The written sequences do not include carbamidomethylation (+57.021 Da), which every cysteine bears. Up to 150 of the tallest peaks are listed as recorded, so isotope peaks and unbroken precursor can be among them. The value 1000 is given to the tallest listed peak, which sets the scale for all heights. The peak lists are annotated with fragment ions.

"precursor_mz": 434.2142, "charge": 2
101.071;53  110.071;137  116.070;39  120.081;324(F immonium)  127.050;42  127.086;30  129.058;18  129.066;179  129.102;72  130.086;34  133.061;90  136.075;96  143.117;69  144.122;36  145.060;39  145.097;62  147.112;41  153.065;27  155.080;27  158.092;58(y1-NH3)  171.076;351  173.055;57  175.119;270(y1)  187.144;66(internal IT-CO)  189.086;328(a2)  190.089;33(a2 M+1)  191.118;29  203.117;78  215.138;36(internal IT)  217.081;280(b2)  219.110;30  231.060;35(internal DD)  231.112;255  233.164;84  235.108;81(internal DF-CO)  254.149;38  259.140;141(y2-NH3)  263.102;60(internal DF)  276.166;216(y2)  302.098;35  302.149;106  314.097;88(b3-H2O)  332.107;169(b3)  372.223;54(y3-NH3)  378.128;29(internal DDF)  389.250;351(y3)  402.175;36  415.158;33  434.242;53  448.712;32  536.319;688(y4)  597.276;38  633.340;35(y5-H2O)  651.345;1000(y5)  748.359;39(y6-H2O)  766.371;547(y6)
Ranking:
#1 TDDFITR: near certain, 99%
Molecular formula: C37H58N10O14 | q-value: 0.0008 | Neutral mass: 866.414 Da

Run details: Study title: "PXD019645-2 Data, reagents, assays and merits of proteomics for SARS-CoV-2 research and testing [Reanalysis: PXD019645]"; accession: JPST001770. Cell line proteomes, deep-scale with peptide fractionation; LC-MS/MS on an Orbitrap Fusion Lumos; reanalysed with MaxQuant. The digest was prepared with trypsin. MS instrument: Orbitrap Fusion Lumos.